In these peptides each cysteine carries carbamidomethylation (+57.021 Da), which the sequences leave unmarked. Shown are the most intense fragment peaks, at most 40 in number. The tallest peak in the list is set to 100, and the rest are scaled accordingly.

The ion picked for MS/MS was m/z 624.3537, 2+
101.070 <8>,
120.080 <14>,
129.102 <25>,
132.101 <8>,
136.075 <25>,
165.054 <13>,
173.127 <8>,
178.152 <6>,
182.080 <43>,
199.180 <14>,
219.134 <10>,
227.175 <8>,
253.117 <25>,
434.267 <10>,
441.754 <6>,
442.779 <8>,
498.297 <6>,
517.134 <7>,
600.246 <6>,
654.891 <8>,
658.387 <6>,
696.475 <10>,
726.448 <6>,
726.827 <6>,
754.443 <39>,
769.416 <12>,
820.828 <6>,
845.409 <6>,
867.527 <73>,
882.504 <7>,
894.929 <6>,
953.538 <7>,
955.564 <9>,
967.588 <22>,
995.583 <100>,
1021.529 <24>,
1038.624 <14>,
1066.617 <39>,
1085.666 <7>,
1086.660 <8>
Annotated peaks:
182.08	y1 +Y
253.12	y2 +A
1021.53	y8
227.18	b2 +LL
754.44	b6
867.53	b7 +L
434.27	b7(2+)
995.58	b8 +Q
498.30	b8(2+)
1066.62	b9 +A
199.18	a2
726.45	a6
967.59	a8
1038.62	a9
101.07	immonium Q
136.08	immonium Y
Candidate peptides:
* LLLREELQAY (0.99)
Modifications: none; Molecular formula: C57H94N14O17; Calculated mass: 1246.6921 Da; Intensity explained: 68%; Bond coverage: 5 of 9; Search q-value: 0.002; Observed mass: 1246.693 Da

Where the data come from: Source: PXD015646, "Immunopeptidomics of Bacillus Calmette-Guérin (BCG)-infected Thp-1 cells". Experimental condition: organism: Homo sapiens infected with Mycobacterium bovis BCG; strain: THP-1; material: macrophage-like cells (PMA-differentiated); treatment: infection with BCG-GFP; extract: HLA class I-bound peptides (W6/32 immunoprecipitation); fraction: pooled odd HPLC fractions. The peptides were not produced by a protease digestion step. Which instrument? Orbitrap Fusion Lumos.